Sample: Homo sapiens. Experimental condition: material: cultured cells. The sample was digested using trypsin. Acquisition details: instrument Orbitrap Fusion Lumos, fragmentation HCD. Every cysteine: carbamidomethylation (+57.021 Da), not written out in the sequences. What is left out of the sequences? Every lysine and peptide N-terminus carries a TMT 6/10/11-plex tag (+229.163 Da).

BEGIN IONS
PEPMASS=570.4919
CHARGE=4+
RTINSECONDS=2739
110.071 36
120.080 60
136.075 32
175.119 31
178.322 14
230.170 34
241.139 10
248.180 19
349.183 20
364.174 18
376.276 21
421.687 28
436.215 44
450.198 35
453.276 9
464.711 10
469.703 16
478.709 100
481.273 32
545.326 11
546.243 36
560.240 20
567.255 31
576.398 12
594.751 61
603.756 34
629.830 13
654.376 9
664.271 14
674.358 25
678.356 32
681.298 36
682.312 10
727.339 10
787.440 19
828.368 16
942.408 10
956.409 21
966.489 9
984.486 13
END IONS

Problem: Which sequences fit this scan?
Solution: GGHMDDGGYSMNFNMSSSR
ID confidence: near certain

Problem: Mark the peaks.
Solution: 478.709 is b(8)^2, 594.751 is b(10)-H2O^2, 120.080 is imm(F), 436.215 is y(4), 110.071 is imm(H), 681.298 is y(6), 450.198 is b(7)^2, 230.170 is tag ion, 603.756 is b(10)^2, 136.075 is imm(Y), 481.273 is b(3), 175.119 is y(1), 567.255 is y(5), 421.687 is b(6)^2, 956.409 is b(8), 560.240 is b(9)^2, 349.183 is y(3), 364.174 is b(5)^2, 828.368 is y(7), 469.703 is b(8)-H2O^2, 664.271 is y(6)-NH3, 727.339 is b(5), 241.139 is b(3)^2, 942.408 is y(8), 453.276 is a(3)